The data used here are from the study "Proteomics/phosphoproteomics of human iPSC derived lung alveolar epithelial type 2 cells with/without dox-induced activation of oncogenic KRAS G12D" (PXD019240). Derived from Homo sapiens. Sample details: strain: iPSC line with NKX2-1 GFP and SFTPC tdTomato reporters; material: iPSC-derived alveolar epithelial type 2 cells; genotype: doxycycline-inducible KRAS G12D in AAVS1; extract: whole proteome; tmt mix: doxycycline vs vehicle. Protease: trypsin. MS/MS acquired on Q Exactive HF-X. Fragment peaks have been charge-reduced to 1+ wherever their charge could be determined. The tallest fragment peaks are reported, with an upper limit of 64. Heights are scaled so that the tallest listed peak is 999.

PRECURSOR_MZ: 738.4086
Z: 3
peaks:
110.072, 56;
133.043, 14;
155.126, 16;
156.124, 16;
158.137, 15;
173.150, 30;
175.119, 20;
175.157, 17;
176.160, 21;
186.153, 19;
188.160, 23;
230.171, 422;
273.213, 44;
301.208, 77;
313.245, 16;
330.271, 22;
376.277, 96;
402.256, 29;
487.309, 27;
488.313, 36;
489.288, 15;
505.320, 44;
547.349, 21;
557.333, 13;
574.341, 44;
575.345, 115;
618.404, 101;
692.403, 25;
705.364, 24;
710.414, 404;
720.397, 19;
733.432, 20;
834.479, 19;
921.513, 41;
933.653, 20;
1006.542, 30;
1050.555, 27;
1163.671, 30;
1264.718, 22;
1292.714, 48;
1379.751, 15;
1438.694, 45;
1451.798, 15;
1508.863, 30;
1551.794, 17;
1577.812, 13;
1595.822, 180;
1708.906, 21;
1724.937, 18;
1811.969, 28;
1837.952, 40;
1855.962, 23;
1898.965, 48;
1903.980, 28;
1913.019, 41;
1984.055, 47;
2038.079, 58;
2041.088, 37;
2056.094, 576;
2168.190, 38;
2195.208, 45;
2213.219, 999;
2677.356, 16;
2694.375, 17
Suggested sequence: [TMT6plex]-ATSSETK[TMT6plex]ESTDIEK[TMT6plex]
How sure: 99%
Also possible: n/a
Theoretical neutral mass: 2212.2043 Da
Precursor mass error: -0.2 ppm
Bond coverage: 11 of 13
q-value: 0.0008
From protein: Microtubule-actin cross-linking factor 1, isoforms 1/2/3/4/5 (MACF1, Q9UPN3)
Organism: Homo sapiens
Neutral mass: 2212.204 Da
Peak identities: 2213.219 precursor; 230.171 intact tag; 1595.822 b11; 618.404 y3; 376.277 y1; 301.208 b1; 1292.714 b8; 574.341 internal K[TMT6plex]ES; 273.213 a1; 505.320 y2; 1913.019 y13; 921.513 y6; 1837.952 b13; 1163.671 b7; 1508.863 y9; 402.256 b2; 1811.969 y12; 487.309 y2-H2O; 1050.555 y7; 705.364 b5; 1264.718 a8; 1708.906 b12; 733.432 y4; 834.479 y5; 1724.937 y11; 1379.751 b9; 489.288 b3; 1577.812 b11-H2O